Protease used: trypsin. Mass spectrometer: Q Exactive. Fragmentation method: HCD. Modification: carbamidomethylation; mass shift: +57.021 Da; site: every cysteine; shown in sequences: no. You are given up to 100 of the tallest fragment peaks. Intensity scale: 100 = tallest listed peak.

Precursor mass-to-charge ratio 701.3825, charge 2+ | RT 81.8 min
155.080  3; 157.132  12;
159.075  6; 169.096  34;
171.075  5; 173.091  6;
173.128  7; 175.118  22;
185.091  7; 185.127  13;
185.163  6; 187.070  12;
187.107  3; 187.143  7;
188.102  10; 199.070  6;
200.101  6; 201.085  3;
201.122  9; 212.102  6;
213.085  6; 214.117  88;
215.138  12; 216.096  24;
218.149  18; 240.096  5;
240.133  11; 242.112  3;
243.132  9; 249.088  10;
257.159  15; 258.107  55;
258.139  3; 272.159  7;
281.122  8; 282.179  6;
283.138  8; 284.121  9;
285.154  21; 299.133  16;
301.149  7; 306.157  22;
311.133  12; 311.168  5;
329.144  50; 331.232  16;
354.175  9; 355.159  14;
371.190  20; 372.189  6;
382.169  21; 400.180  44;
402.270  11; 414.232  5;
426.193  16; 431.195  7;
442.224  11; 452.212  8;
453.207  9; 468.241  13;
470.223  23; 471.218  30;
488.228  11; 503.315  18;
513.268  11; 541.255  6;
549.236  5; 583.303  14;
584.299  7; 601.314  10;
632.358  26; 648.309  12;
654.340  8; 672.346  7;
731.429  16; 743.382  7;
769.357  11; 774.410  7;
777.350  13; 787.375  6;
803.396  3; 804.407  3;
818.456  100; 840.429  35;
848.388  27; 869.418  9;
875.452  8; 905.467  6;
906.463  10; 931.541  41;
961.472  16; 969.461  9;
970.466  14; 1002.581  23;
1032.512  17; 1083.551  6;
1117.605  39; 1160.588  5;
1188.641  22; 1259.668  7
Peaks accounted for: 218.149 y2 | 331.232 y3 | 402.270 y4 | 503.315 y5 | 632.358 y6 | 731.429 y7 | 818.456 y8 | 931.541 y9 | 1002.581 y10 | 1117.605 y11 | 1188.641 y12 | 1259.668 y13 | 214.117 b3 | 285.154 b4 | 400.180 b5 | 471.218 b6 | 584.299 b7 | 201.122 y2-NH3 | 382.169 b5-H2O | 453.207 b6-H2O | 257.159 a4 | 258.107 internal-AAD | 272.159 internal-ALS | 329.144 internal-AAAD | 371.190 internal-ADAL
ID: AAAADALSVETAIAK
Confidence in the match: 99%
Modifications: none
Elemental formula: C60H104N16O22
Theoretical neutral mass: 1400.7511 Da
Matched intensity: 48%
Backbone bonds with an ion: 12 of 14